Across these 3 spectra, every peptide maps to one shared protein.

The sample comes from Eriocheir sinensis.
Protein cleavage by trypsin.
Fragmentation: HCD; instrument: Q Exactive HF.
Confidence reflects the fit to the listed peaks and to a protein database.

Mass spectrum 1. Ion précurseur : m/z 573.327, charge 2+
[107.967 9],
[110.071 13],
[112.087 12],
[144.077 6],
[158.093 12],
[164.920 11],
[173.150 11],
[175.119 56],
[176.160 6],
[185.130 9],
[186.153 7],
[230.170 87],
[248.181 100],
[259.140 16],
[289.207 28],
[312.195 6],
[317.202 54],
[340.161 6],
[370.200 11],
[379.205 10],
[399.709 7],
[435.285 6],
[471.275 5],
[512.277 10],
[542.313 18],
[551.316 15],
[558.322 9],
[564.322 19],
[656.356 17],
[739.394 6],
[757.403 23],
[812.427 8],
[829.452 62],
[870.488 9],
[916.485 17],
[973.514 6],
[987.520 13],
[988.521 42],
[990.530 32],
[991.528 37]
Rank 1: (+229.16)-SPGANTITR (confidence 0.99)
Peaks accounted for: 175.119 is y1, 829.452 is y8, 317.202 is b1, 471.275 is b3, 542.313 is b4, 656.356 is b5, 757.403 is b6, 870.488 is b7, 158.093 is y1-NH3, 259.140 is y2-NH3, 812.427 is y8-NH3, 739.394 is b6-H2O, 289.207 is a1, 564.322 is p-H2O(2+), 340.161 is int PGAN, 112.087 is Imm-R-NH3, 230.170 is intact tag

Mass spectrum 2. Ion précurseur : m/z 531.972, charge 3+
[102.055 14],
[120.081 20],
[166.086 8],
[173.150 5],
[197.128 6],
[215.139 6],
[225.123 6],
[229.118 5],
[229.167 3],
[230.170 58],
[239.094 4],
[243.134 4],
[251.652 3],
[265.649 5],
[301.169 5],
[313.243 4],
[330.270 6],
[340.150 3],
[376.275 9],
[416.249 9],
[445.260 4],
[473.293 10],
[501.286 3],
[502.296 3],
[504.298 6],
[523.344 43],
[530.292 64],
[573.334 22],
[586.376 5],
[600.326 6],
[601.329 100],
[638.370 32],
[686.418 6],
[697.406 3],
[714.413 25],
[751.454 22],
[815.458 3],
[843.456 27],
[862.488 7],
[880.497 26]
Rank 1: (+229.16)-WNAIELDK(+229.16)F (confidence 0.99)
Peaks accounted for: 166.086 is y1, 523.344 is y2, 638.370 is y3, 751.454 is y4, 880.497 is y5, 416.249 is b1, 530.292 is b2, 601.329 is b3, 714.413 is b4, 843.456 is b5, 862.488 is y5-H2O, 502.296 is a2, 573.334 is a3, 686.418 is a4, 815.458 is a5, 215.139 is int IE-CO, 225.123 is int IE-H2O, 229.118 is int LD, 243.134 is int IE, 473.293 is int DK(+229.16), 586.376 is int LDK(+229.16), 102.055 is Imm-E, 120.081 is Imm-F, 230.170 is intact tag

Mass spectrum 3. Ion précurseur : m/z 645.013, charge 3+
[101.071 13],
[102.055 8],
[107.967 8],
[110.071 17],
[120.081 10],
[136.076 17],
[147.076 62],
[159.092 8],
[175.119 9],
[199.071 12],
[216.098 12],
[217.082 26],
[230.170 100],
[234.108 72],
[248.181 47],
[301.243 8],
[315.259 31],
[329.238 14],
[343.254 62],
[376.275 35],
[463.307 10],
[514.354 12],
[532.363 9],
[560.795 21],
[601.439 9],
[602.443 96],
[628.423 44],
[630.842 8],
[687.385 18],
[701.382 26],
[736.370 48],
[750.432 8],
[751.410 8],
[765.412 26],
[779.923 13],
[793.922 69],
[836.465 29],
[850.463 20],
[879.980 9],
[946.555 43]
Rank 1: (+229.16)-VYEDIRDPALQGLSQ (confidence 0.99)
Peaks accounted for: 147.076 is y1, 234.108 is y2, 329.238 is b1, 736.370 is b4, 560.795 is b7(2+), 701.382 is b10(2+), 765.412 is b11(2+), 793.922 is b12(2+), 850.463 is b13(2+), 216.098 is y2-H2O, 217.082 is y2-NH3, 301.243 is a1, 101.071 is Imm-Q, 102.055 is Imm-E, 136.076 is Imm-Y, 230.170 is intact tag

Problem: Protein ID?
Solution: Hemocyanin subunit 6 (K4EJG5).

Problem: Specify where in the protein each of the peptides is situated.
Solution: VYEDIRDPALQGLSQ (57-71), WNAIELDKF (535-543), SPGANTITR (548-556).

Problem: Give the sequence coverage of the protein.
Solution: Coverage = 33/688 residues = 5%.